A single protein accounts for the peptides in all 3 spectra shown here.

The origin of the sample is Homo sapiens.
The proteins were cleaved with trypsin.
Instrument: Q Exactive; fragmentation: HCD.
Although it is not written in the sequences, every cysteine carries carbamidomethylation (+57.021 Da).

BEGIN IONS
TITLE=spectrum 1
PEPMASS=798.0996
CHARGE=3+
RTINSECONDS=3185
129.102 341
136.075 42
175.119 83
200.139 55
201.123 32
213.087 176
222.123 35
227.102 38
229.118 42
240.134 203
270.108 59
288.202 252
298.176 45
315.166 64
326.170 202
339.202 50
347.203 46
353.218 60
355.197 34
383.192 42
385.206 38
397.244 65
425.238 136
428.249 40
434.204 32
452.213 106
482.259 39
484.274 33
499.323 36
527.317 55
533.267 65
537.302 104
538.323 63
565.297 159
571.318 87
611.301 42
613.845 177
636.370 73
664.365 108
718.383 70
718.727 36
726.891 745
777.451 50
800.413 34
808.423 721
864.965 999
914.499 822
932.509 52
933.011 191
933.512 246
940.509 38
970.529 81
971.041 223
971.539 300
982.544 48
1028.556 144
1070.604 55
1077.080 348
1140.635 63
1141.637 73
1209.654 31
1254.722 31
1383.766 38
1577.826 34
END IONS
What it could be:
#1 (-17.03)-QKPDIVLYPEPVRVLEGETAR - 0.99
Assignments: [(136.075, "imm Y"), (175.119, "y1"), (201.123, "internal DI-CO"), (213.087, "internal PD"), (222.123, "b2-H2O"), (227.102, "internal PE"), (229.118, "internal DI"), (240.134, "b2"), (326.170, "internal PDI"), (347.203, "y3"), (425.238, "internal PDIV"), (434.204, "b4-H2O"), (452.213, "b4"), (533.267, "y5"), (537.302, "a5"), (538.323, "internal PDIVL"), (565.297, "b5"), (613.845, "y11++"), (636.370, "a6"), (664.365, "b6"), (718.383, "y13-NH3++"), (726.891, "y13++"), (777.451, "b7"), (808.423, "y14++"), (864.965, "y15++"), (914.499, "y16++"), (940.509, "b8"), (971.041, "y17++"), (971.539, "y17++ isotope"), (1028.556, "y18++"), (1077.080, "y19++"), (1209.654, "y11-NH3")]
Probably mixed in: AKDIVPGDIVEIAVGDKVPADIR [z=3] - b2 200.139, y2 288.202, b3 315.166, b4 428.249, b5 527.317, y5 571.318, y9 970.529, y11 1140.635

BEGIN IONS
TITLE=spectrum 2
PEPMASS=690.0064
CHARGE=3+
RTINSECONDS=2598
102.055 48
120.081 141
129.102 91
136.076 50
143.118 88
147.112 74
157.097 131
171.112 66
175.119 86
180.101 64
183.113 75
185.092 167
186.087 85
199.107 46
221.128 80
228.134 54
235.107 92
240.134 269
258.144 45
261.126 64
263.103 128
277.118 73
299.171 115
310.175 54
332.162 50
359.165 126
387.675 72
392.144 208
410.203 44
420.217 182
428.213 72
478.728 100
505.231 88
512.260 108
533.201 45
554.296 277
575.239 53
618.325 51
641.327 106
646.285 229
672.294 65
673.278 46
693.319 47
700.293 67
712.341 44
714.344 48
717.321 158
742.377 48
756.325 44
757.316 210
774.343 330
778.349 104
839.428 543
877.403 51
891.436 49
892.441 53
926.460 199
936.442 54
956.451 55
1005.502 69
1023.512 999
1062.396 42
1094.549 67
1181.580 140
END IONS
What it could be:
#1 IM(+15.99)AENAAGISAPSPTSPFYK - 0.99
Assignments: [(102.055, "imm E"), (120.081, "imm F"), (129.102, "y1-H2O"), (136.076, "imm Y"), (143.118, "internal GI-CO"), (147.112, "y1"), (157.097, "internal PS-CO"), (171.112, "internal GI"), (185.092, "internal PS"), (186.087, "internal NA"), (199.107, "internal PT"), (240.134, "internal GIS-H2O"), (258.144, "internal GIS"), (261.126, "b2"), (310.175, "y2"), (332.162, "b3"), (420.217, "y7++"), (512.260, "y9++"), (554.296, "y4"), (641.327, "y5"), (646.285, "b6"), (693.319, "internal PTSPFY"), (700.293, "b7-NH3"), (717.321, "b7"), (742.377, "y6"), (757.316, "b8-NH3"), (774.343, "b8"), (839.428, "y7"), (926.460, "y8"), (956.451, "b10-H2O"), (1005.502, "y9-H2O"), (1023.512, "y9"), (1094.549, "y10"), (1181.580, "y11")]

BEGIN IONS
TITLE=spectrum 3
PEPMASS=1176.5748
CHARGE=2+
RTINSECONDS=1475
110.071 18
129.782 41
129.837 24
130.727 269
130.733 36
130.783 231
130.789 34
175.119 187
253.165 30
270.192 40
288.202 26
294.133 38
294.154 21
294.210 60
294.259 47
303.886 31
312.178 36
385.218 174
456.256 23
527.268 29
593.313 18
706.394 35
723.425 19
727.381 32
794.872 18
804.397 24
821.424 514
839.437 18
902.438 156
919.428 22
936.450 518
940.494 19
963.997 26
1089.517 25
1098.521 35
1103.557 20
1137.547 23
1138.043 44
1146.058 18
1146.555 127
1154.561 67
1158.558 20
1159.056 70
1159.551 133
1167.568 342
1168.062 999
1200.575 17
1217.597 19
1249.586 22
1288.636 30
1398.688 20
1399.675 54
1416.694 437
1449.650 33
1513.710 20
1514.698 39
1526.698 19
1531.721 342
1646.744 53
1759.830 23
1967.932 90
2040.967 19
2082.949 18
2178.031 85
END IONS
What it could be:
#1 IRDAHLDDQANYNVSLTNHR - 0.98
Assignments: [(110.071, "imm H"), (175.119, "y1"), (253.165, "b2-NH3"), (270.192, "b2"), (312.178, "y2"), (385.218, "b3"), (456.256, "b4"), (527.268, "y4"), (593.313, "b5"), (706.394, "b6"), (727.381, "y6"), (804.397, "b7-NH3"), (821.424, "b7"), (919.428, "b8-NH3"), (936.450, "b8"), (940.494, "y8"), (1089.517, "b19++"), (1103.557, "y9"), (1167.568, "p-H2O++"), (1168.062, "p-NH3++"), (1200.575, "y10-NH3"), (1217.597, "y10"), (1249.586, "b11"), (1288.636, "y11"), (1398.688, "y12-H2O"), (1399.675, "y12-NH3"), (1416.694, "y12"), (1513.710, "y13-H2O"), (1514.698, "y13-NH3"), (1526.698, "b13"), (1531.721, "y13"), (1646.744, "y14"), (1759.830, "y15"), (1967.932, "y17"), (2040.967, "b18"), (2082.949, "y18"), (2178.031, "b19")]

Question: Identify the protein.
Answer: Titin (TTN, Q8WZ42).